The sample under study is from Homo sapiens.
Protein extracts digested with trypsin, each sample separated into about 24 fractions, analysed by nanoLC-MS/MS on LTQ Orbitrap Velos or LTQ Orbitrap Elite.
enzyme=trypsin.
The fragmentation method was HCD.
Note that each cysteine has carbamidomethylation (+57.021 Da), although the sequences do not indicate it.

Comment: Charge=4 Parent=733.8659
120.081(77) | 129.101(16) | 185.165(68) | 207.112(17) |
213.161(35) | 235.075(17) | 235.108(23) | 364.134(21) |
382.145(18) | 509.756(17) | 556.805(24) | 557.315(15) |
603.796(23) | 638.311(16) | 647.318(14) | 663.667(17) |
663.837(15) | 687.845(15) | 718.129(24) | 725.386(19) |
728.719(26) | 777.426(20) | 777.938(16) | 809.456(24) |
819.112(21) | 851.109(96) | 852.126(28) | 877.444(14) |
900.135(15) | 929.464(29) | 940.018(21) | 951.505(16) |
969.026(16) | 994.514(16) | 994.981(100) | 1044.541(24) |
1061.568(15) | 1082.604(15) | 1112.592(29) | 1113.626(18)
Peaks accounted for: 1112.592 -> y11+; 556.805 -> y11++; 777.426 -> y15++; 940.018 -> y18++; 851.109 -> y25+++; 900.135 -> y26+++; 235.108 -> b2+; 382.145 -> b3+; 929.464 -> b27+++; 364.134 -> b3-H2O+; 207.112 -> a2+; 120.081 -> Imm-F
Likeliest peptide: FSM[+15.9949]PGFKGEGPEVDVNLPKADVDVSGPK, low, 60%
Observed mass: 2931.434 Da